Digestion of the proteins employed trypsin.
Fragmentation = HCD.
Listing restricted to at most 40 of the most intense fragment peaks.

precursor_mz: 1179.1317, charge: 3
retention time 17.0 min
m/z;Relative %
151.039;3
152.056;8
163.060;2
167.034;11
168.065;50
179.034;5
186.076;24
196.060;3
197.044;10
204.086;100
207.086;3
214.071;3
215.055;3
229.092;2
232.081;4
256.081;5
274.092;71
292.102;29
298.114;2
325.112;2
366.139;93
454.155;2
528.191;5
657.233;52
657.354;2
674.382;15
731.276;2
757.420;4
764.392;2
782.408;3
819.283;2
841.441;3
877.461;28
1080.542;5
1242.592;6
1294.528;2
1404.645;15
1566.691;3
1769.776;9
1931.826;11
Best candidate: unknown
Precursor neutral mass: 3534.373 Da